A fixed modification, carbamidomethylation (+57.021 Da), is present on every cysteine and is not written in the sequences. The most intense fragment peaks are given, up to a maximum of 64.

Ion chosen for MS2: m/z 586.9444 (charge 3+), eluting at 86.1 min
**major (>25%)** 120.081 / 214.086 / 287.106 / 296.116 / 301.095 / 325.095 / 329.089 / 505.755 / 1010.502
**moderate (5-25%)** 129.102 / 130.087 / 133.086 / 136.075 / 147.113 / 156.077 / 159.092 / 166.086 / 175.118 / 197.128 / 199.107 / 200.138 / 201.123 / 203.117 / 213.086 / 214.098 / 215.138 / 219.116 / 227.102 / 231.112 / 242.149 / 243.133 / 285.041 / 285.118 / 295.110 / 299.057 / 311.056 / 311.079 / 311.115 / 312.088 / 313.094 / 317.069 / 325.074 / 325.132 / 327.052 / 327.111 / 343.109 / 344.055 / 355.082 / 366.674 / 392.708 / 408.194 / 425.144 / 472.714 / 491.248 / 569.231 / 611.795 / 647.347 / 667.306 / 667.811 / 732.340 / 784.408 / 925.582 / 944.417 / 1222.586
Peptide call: FM[Oxidation]LEPDPEHRPDIF, probability 99%
Modifications: oxidation on M2
Calculated monoisotopic mass: 1757.8083 Da
Precursor error: +1.7 ppm
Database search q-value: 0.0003
Protein: BMP-2-inducible protein kinase (BMP2K, Q9NSY1)
Location: 296-309
Organism: Homo sapiens
Measured neutral mass: 1757.811 Da
Residues the ladder does not order: F1-M2, P5-D6, P7-E8, P11-I13
Fragment matches:
- 166.086: y1 +F
- 491.248: y4 +PDI
- 647.347: y5 +R
- 784.408: y6 +H
- 392.708: y6^2
- 1010.502: y8 +PE
- 505.755: y8^2
- 1222.586: y10 +PD
- 611.795: y10^2
- 295.110: b2 +FM[Oxidation]
- 408.194: b3 +L
- 667.306: y11-H2O^2
- 231.112: b2-CH4SO
- 732.340: PDPEHR internal
- 120.081: immonium F
- 667.811: y11-H2O^2 13C

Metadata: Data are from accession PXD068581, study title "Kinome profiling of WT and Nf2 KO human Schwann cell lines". Sampled organism(s): Homo sapiens. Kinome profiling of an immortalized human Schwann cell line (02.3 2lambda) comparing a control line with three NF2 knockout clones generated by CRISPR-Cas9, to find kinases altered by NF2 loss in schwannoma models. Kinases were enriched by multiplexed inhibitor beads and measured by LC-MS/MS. Sample conditions: strain: hTERT ipn02.3 2lambda Schwann cell line; material: cultured Schwann cells; genotype: NF2 knockout; clone: NF2 knockout clone 3; medium: DMEM with 10% fetal bovine serum; extract: multiplexed kinase inhibitor bead (MIB) enrichment. Digestion was done with trypsin. The instrument was Q Exactive HF, and the fragmentation method was HCD.